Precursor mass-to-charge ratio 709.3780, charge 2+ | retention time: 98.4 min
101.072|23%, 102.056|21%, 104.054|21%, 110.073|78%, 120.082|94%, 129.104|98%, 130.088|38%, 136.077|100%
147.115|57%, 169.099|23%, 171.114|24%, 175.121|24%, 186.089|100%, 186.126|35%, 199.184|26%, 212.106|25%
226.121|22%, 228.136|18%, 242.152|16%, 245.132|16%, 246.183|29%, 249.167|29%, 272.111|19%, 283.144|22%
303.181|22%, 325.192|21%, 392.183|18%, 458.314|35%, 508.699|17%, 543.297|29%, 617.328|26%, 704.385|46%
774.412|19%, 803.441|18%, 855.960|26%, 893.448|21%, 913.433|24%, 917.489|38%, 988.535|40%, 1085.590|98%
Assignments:
| m/z | ion |
|---|---|
| 175.12 | y1 |
| 458.31 | y4 |
| 704.39 | y6 |
| 917.49 | y8 |
| 988.54 | y9 |
| 1085.59 | y10 |
| 543.30 | y10(2+) |
| 186.09 | b2 |
| 283.14 | PAN internal |
| 104.05 | imm. M |
| 120.08 | imm. F |
Ranked matches:
  ANFPANVMDVIAR [confident]
Chemical formula: C62H100N18O18S; Theoretical neutral mass: 1416.7184 Da; Error: +16.3 ppm; Explained intensity: 38%; Bond coverage: 7 of 12; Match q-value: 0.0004; Protein's organism: Homo sapiens; Termini: one end was not made by the enzyme

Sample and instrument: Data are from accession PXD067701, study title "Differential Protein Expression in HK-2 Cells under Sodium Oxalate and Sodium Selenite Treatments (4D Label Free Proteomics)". Species of origin: Homo sapiens. Sample details: strain: HK-2; material: cells; treatment: sodium oxalate. The proteins had been digested by trypsin. Mass spectrometer Q Exactive, fragmentation HCD.